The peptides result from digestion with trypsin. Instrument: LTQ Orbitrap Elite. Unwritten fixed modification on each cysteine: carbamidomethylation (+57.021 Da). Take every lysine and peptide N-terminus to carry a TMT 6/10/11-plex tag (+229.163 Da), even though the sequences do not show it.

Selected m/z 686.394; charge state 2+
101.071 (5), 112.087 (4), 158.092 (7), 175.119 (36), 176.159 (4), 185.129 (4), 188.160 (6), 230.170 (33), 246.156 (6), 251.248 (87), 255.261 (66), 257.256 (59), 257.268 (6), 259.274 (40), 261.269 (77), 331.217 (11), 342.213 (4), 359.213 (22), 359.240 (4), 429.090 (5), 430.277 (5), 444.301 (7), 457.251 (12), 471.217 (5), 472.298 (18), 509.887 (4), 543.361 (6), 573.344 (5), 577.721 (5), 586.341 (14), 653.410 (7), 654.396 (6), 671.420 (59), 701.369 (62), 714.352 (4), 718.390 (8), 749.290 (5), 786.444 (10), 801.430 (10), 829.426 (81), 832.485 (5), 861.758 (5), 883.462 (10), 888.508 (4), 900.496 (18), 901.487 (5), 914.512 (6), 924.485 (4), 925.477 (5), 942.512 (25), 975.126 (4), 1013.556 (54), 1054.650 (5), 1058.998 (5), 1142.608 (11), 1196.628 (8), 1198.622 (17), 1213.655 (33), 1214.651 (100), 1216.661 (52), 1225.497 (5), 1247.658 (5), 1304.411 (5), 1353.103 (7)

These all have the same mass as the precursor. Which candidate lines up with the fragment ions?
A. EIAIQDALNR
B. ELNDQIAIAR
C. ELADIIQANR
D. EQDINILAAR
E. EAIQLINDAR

The peptide is ELNDQIAIAR (B). b and y ions that find a matching peak: 5 for A, 15 for B, 5 for C, 8 for D and 4 for E.

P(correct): 0.99
Explained peaks: 101.071 Q immonium, 112.087 R-NH3 immonium, 158.092 y1-NH3, 175.119 y1, 230.170 intact tag, 246.156 y2, 331.217 a1, 342.213 y3-NH3, 359.213 b1, 359.240 y3, 430.277 y4, 444.301 a2, 471.217 int LNDQ, 472.298 b2, 543.361 y5, 586.341 b3, 654.396 y6-NH3, 671.420 y6, 701.369 b4, 786.444 y7, 801.430 a5, 829.426 b5, 883.462 y8-NH3, 900.496 y8, 914.512 a6, 925.477 b6-NH3, 942.512 b6, 1013.556 b7